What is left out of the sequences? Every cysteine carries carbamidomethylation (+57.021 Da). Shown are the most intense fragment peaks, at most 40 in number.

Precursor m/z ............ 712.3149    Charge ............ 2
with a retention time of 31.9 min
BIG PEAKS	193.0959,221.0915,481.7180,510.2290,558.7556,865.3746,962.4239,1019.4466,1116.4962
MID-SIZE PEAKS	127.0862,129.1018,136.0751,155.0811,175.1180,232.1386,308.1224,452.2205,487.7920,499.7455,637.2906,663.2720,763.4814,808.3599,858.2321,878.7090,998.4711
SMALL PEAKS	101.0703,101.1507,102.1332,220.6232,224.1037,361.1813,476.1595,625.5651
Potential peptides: {"GYSPGPGGNFEEGR": "very strong"}
Modified residues: none | Calculated monoisotopic mass: 1422.6164 Da | Error: -0.8 ppm | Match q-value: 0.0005
Annotation:
y1 175.12
y2 232.14
y3 361.18
y5 637.29
y7 808.36
y8 865.37
y9 962.42
y9^2 481.72
y10 1019.45
y10^2 510.23
y11 1116.50
y11^2 558.76
b2 221.09
b3 308.12
a2 193.10
internal PG-CO 127.09
internal PG 155.08
imm Y 136.08

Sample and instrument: The enzyme used for digestion was trypsin. The peptides were measured on Q Exactive.